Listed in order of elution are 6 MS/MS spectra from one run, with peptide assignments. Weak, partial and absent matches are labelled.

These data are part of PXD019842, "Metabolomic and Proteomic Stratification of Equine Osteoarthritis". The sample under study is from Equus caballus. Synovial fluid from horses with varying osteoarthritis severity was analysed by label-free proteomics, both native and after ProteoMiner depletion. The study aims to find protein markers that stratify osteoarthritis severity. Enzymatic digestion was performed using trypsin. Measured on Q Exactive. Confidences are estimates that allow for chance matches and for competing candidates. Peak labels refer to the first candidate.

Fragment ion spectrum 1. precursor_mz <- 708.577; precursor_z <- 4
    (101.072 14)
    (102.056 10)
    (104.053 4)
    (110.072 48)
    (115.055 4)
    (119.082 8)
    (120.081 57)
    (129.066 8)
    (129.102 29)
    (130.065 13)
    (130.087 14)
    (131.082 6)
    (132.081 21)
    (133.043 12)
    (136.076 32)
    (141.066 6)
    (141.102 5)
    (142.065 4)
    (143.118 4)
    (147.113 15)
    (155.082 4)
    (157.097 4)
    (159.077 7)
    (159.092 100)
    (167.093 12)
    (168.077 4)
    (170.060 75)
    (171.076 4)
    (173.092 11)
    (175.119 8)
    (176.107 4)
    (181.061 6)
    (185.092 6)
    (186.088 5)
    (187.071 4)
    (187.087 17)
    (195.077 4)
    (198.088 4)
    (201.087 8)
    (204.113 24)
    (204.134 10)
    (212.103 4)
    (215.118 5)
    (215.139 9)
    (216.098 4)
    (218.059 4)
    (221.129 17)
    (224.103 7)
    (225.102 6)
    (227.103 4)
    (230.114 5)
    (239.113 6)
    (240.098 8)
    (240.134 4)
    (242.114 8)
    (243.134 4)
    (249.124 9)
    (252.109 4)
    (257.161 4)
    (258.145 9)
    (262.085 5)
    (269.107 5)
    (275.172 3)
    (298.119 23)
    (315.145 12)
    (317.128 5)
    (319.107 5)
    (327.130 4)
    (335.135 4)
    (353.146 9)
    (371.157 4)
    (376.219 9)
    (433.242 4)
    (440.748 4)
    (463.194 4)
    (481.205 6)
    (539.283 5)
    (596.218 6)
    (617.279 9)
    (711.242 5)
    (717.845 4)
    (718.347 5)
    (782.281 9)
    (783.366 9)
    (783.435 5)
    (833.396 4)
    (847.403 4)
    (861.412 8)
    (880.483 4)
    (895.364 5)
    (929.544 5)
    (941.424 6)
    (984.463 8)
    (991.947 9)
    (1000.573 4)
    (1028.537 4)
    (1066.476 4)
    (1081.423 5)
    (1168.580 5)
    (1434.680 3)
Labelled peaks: 147.113 is y1, 275.172 is y2, 376.219 is y3, 539.283 is y4, 847.403 is y6, 984.463 is y7, 1168.580 is y9, 1434.680 is y11, 717.845 is y11²⁺, 783.366 is y12²⁺, 861.412 is y14²⁺, 941.424 is y15²⁺, 991.947 is y16²⁺, 315.145 is b2, 129.102 is y1-H2O, 130.087 is y1-NH3, 257.161 is y2-H2O, 258.145 is y2-NH3, 298.119 is b2-NH3, 317.128 is int C(+57.02)GV, 319.107 is int TC(+57.02)G, 101.072 is imm Q, 102.056 is imm E, 104.053 is imm M, 110.072 is imm H, 120.081 is imm F, 133.043 is imm C(cam), 136.076 is imm Y, 159.092 is imm W, 718.347 is y11²⁺ M+1
Match: WQQGTTFTC(+57.02)GVMHEALHNH(+57.02)YTQK
How sure: leaning
Observed mass: 2830.279 Da

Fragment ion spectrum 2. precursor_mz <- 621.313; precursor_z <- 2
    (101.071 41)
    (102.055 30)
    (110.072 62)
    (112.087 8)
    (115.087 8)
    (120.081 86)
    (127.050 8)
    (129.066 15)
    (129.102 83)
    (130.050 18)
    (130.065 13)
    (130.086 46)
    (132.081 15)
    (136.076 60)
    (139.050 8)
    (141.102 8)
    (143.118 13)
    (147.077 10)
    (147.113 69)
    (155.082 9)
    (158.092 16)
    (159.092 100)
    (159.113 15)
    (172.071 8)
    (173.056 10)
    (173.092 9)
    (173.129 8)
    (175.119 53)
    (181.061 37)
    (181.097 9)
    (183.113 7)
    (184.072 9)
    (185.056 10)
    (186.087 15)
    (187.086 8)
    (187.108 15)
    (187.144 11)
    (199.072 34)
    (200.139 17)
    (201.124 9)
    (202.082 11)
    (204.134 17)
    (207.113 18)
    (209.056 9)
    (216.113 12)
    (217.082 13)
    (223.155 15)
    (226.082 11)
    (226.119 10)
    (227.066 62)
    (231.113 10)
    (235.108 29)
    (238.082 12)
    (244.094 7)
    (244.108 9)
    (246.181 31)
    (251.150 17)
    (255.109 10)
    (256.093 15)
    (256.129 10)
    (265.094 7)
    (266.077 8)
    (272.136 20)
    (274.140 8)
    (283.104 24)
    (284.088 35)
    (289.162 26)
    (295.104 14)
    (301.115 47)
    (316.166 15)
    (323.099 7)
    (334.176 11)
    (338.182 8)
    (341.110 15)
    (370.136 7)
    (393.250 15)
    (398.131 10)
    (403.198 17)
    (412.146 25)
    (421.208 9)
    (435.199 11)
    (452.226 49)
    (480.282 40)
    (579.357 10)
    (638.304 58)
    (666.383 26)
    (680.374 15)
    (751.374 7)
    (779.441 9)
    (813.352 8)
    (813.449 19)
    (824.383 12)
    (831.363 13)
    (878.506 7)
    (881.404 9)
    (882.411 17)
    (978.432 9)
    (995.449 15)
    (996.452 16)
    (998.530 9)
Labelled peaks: 147.113 is y1, 246.181 is y2, 393.250 is y3, 480.282 is y4, 666.383 is y6, 813.449 is y7, 998.530 is y9, 244.094 is b2, 301.115 is b3, 996.452 is b9, 129.102 is y1-H2O, 130.086 is y1-NH3, 226.082 is b2-H2O, 227.066 is b2-NH3, 283.104 is b3-H2O, 284.088 is b3-NH3, 412.146 is b4-NH3, 831.363 is b8-H2O, 978.432 is b9-H2O, 101.071 is a1, 256.129 is int SVS-H2O, 274.140 is int SVS, 316.166 is int FSV-H2O, 334.176 is int FSV, 421.208 is int FSVS, 120.081 is imm F
Match: QN(+0.98)GQFSVSFVK
How sure: confident
Calculated mass: 1240.6088 Da | Observed mass: 1240.611 Da

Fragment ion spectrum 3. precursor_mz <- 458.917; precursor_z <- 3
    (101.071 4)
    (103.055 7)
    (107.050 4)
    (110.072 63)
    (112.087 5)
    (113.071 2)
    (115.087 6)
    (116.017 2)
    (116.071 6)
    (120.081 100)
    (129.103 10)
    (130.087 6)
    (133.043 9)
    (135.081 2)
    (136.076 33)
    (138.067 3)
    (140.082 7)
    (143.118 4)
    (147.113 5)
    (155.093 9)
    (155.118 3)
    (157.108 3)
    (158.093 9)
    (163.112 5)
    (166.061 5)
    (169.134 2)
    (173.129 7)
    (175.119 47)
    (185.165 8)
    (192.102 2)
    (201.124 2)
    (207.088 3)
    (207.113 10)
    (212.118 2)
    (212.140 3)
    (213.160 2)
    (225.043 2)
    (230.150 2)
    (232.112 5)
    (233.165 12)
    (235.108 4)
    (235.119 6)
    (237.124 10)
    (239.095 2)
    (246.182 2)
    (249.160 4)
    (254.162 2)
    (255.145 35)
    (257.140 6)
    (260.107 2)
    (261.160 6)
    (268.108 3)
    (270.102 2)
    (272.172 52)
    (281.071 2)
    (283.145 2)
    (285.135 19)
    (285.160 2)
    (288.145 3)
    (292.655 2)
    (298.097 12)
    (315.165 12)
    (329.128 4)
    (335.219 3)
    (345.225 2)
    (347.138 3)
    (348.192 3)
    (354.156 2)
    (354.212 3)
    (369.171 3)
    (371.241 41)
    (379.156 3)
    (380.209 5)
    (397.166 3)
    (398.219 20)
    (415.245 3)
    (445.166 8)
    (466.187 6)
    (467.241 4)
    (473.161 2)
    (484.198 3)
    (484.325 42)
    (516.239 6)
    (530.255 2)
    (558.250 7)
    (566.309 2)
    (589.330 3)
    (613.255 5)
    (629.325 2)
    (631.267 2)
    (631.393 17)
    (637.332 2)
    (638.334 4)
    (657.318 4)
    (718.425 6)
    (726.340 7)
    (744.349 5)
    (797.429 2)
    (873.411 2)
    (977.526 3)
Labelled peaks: 175.119 is y1, 272.172 is y2, 371.241 is y3, 484.325 is y4, 631.393 is y5, 718.425 is y6, 977.526 is y8, 261.160 is b2, 398.219 is b3, 558.250 is b4, 657.318 is b5, 744.349 is b6, 157.108 is y1-H2O, 158.093 is y1-NH3, 254.162 is y2-H2O, 255.145 is y2-NH3, 354.212 is y3-NH3, 380.209 is b3-H2O, 726.340 is b6-H2O, 873.411 is b7-H2O, 233.165 is a2, 530.255 is a4, 629.325 is a5, 185.165 is int IV-CO, 207.113 is int SF-CO, 213.160 is int IV, 232.112 is int C(+57.02)V-CO, 235.108 is int SF, 257.140 is int FH-CO, 260.107 is int C(+57.02)V, 270.102 is int HC(+57.02)-CO, 285.135 is int FH, 298.097 is int HC(+57.02), 329.128 is int C(+57.02)VS-H2O, 347.138 is int C(+57.02)VS, 348.192 is int SFI, 397.166 is int HC(+57.02)V, 445.166 is int FHC(+57.02), 484.198 is int HC(+57.02)VS, 110.072 is imm H, 112.087 is imm R-NH3, 120.081 is imm F, 133.043 is imm C(cam)
Match: LFHC(+57.02)VSFIVPR
How sure: confident
Calculated mass: 1373.7278 Da | Observed mass: 1373.729 Da

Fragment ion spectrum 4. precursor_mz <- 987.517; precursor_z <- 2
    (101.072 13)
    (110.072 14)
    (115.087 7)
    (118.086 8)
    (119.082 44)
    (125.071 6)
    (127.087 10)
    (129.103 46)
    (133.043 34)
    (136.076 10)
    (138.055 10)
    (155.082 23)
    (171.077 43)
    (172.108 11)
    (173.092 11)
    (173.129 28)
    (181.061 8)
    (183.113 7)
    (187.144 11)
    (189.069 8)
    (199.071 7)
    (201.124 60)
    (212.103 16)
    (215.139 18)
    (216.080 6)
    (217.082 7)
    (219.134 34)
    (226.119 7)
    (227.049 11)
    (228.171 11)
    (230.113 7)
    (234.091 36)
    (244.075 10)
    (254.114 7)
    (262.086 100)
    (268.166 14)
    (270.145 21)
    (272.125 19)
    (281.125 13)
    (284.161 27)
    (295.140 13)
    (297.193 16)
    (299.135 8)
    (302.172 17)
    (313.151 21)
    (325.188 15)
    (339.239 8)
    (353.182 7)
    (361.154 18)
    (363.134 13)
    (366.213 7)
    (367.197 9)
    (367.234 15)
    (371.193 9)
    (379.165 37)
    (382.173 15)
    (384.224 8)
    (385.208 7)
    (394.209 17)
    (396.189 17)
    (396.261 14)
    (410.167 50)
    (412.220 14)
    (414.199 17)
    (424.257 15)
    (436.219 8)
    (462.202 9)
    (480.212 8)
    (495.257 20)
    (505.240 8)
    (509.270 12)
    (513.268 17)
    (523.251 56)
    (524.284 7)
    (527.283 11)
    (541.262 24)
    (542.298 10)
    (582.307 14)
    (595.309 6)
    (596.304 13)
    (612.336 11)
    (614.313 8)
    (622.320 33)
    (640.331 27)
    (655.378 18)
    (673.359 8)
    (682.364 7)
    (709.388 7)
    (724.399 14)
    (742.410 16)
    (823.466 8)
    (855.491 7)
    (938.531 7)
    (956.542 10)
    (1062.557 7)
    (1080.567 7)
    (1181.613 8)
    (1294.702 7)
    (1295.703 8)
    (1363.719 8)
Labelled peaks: 118.086 is y1, 219.134 is y2, 379.165 is y3, 480.212 is y4, 217.082 is b2, 541.262 is b6, 640.331 is b7, 1080.567 is b11, 1181.613 is b12, 1294.702 is b13, 201.124 is y2-H2O, 361.154 is y3-H2O, 462.202 is y4-H2O, 199.071 is b2-H2O, 410.167 is b5-H2O, 523.251 is b6-H2O, 622.320 is b7-H2O, 1062.557 is b11-H2O, 582.307 is b12-H2O²⁺, 1363.719 is b14-H2O, 682.364 is b14-H2O²⁺, 513.268 is a6, 612.336 is a7, 212.103 is int GPG, 268.166 is int PGL, 284.161 is int TLS-H2O, 295.140 is int PSQ-H2O, 299.135 is int SGPG, 302.172 is int TLS, 313.151 is int PSQ, 325.188 is int GPGL, 363.134 is int TC(+57.02)T, 367.234 is int PGLV, 414.199 is int PSQT, 527.283 is int PSQTL, 614.313 is int PSQTLS, 101.072 is imm Q, 133.043 is imm C(cam), 1295.703 is b13 M+1
Match: ESGPGLVKPSQTLSLTC(+57.02)TV
How sure: confident
Calculated mass: 1973.0139 Da | Observed mass: 1973.019 Da

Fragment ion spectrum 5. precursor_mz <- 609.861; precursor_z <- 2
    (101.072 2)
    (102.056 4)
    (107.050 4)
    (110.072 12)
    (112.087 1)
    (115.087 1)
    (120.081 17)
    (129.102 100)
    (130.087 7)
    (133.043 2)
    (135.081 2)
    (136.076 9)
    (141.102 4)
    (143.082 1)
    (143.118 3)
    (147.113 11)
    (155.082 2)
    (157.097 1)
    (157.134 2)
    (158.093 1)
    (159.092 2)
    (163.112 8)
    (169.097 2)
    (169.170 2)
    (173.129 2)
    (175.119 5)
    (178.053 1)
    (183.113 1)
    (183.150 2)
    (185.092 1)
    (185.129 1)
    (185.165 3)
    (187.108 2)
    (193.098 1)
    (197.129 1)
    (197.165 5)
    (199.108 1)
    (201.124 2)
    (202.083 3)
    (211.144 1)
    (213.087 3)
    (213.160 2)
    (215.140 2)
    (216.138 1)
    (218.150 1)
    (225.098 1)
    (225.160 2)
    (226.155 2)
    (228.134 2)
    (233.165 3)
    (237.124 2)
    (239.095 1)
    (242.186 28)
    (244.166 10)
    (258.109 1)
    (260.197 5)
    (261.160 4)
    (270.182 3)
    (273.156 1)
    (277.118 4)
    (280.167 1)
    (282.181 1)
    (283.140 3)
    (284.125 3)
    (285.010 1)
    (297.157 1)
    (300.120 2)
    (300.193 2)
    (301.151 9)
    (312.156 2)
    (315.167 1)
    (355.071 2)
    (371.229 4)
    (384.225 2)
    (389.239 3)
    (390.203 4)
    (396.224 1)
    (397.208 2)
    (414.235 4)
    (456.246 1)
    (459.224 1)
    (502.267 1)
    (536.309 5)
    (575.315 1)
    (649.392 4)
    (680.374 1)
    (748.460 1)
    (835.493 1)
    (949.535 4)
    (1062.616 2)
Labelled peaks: 147.113 is y1, 260.197 is y2, 389.239 is y3, 536.309 is y4, 649.392 is y5, 748.460 is y6, 835.493 is y7, 949.535 is y8, 1062.616 is y9, 157.097 is b1, 270.182 is b2, 384.225 is b3, 130.087 is y1-NH3, 371.229 is y3-H2O, 129.102 is a1, 242.186 is a2, 169.097 is int SV-H2O, 185.165 is int VL-CO, 187.108 is int SV, 202.083 is int NS, 213.160 is int VL, 228.134 is int LN, 233.165 is int LF-CO, 261.160 is int LF, 277.118 is int FE, 282.181 is int SVL-H2O, 283.140 is int NSV-H2O, 297.157 is int LNS-H2O, 300.193 is int SVL, 301.151 is int NSV, 315.167 is int LNS, 390.203 is int LFE, 414.235 is int LNSV, 102.056 is imm E, 120.081 is imm F
Match: (+57.02)-VLNSVLFELK
How sure: fairly confident
Calculated mass: 1217.7020 Da | Observed mass: 1217.707 Da

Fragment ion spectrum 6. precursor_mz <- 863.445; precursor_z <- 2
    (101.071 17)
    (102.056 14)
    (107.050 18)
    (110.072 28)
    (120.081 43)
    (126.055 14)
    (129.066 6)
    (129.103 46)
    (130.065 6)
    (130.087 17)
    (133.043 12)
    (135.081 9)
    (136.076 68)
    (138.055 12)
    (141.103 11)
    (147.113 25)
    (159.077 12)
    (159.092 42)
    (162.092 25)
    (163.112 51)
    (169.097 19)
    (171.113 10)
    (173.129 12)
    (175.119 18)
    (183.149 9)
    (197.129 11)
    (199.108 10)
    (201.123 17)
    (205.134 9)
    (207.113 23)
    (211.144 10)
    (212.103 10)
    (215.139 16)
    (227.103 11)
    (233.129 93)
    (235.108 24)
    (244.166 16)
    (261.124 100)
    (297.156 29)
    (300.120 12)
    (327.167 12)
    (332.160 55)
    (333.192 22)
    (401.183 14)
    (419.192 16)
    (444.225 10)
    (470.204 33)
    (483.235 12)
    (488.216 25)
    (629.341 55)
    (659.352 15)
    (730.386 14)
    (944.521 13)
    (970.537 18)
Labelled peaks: 147.113 is y1, 333.192 is y2, 629.341 is y5, 730.386 is y6, 944.521 is y8, 261.124 is b2, 332.160 is b3, 419.192 is b4, 129.103 is y1-H2O, 130.087 is y1-NH3, 444.225 is y3-NH3, 401.183 is b4-H2O, 488.216 is b5-H2O, 162.092 is a1, 233.129 is a2, 141.103 is int PA-CO, 159.077 is int AS, 169.097 is int PA, 171.113 is int TP-CO, 197.129 is int LT-H2O, 199.108 is int TP, 215.139 is int LT, 297.156 is int PAQ, 483.235 is int PAQW, 101.071 is imm Q, 136.076 is imm Y, 159.092 is imm W
Match: (+26.02)-YAASSYLTLTPAQWK
How sure: fairly confident
Calculated mass: 1724.8774 Da | Observed mass: 1724.875 Da